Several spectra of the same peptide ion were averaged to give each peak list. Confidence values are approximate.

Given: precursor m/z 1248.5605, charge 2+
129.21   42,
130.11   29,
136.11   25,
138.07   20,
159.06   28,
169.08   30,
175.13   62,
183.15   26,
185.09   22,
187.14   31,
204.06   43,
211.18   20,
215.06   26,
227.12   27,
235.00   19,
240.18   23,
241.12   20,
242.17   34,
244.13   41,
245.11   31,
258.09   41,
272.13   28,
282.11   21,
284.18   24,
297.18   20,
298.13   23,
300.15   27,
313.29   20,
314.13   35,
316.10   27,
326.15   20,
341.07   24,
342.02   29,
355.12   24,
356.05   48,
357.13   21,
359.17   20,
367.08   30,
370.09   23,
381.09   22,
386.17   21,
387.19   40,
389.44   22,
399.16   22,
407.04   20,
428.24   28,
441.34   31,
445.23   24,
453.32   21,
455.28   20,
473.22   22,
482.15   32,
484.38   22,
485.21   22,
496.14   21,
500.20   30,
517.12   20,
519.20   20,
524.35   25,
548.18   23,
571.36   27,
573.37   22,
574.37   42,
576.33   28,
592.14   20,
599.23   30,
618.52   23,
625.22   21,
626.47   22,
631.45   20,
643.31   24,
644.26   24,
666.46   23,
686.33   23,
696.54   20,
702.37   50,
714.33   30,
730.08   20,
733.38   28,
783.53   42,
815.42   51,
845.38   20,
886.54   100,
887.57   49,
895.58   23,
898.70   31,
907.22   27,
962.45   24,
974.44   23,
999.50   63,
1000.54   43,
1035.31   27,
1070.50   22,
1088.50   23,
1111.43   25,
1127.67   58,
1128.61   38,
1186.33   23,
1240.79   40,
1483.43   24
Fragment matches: 175.13: y1 +R; 445.23: y4 +QAA; 574.37: y5 +E; 702.37: y6 +Q; 815.42: y7 +L; 886.54: y8 +A; 999.50: y9 +I; 1127.67: y10 +Q; 1240.79: y11 +L; 159.06: b2 +AS; 441.34: b4 +DS[+79.9663]; 428.24: y4-NH3; 887.57: y8 M+1; 1000.54: y9 M+1; 1128.61: y10 M+1
Possible identities: {"ASDS[+79.9663]DVDEDELLQIALQEQAAR": "70%", "AS[+79.9663]DSDVDEDELLQIALQEQAAR": "30%"}
The doubt is over which residue is modified.

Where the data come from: Taxon: Zea mays. Fragmentation: HCD. Expect fragment mass errors of up to 0.5 m/z.